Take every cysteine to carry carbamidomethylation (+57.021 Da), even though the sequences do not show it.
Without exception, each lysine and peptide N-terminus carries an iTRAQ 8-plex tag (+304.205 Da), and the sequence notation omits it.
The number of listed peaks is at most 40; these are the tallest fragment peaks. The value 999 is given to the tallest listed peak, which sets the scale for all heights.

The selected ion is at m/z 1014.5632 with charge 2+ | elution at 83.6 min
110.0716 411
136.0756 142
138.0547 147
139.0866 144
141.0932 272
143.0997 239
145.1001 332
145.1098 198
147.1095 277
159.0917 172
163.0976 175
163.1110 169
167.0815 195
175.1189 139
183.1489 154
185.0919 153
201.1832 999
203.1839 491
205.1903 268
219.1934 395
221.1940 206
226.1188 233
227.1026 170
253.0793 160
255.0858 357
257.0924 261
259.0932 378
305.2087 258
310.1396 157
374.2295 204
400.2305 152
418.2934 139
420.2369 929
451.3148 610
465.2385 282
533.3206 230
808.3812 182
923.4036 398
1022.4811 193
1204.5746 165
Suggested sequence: DICN[Deamidated]DVLSLLEK [0.99]
Modifications: deamidation on N4 | Calculated mass: 2027.1070 Da | Error: +2.4 ppm | Matched intensity: 27% | Backbone bonds with an ion: 6 of 11 | Measured neutral mass: 2027.112 Da | Order not shown by the fragments: C3-N4, L7-E11
Fragment annotation: 305.2087 [whole tag], 420.2369 [b1], 451.3148 [y1], 533.3206 [b2], 808.3812 [b4], 923.4036 [b5], 1022.4811 [b6], 1204.5746 [b8-H2O]

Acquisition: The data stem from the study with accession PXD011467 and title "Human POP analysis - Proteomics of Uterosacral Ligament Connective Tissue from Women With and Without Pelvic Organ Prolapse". The sample derives from Homo sapiens. Sample details: material: uterosacral ligament connective tissue. Enzyme: trypsin. MS/MS acquired on Q Exactive.